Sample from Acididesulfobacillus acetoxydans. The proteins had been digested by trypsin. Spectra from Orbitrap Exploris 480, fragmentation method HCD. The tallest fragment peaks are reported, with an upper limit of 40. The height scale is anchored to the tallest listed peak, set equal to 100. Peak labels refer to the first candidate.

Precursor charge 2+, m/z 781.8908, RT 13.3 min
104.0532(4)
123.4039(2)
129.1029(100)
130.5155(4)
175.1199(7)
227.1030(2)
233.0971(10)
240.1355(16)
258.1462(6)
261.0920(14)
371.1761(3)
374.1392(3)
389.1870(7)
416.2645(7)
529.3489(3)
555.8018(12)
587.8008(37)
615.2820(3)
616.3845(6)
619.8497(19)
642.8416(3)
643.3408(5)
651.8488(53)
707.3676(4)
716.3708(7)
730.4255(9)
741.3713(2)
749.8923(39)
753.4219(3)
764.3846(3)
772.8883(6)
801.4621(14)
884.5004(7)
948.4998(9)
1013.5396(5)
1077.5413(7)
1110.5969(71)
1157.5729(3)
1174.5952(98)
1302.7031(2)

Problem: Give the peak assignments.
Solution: 175.1199: y1 +R, 416.2645: y4 +GAI, 529.3489: y5 +L, 616.3845: y6 +S, 730.4255: y7 +N, 801.4621: y8 +A, 948.4998: y9 +M(+15.99), 1077.5413: y10 +E, 1174.5952: y11 +P, 587.8008: y11^2+, 651.8488: y12^2+ +K, 716.3708: y13^2+ +E, 261.0920: b2 +ME, 389.1870: b3 +K, 615.2820: b5 +PE, 884.5004: y9-64, 1013.5396: y10-64, 1110.5969: y11-64, 1157.5729: y11-17, 555.8018: y11-64^2+, 619.8497: y12-64^2+, 642.8416: y12-18^2+, 643.3408: y12-17^2+, 707.3676: y13-18^2+, 371.1761: b3-18, 233.0971: a2, 749.8923: precursor-64^2+, 772.8883: precursor-18^2+, 227.1030: int. PE, 240.1355: int. EK-18, 258.1462: int. EK, 374.1392: int. PEM(+15.99), 104.0532: imm M

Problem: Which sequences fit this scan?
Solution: MEKPEM(+15.99)ANSLGAIR
Reliability: high, 99%

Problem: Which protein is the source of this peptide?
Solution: Asp23 family, cell envelope-related function (DEACI_2502, A0A8S0X617), residues 1 to 14.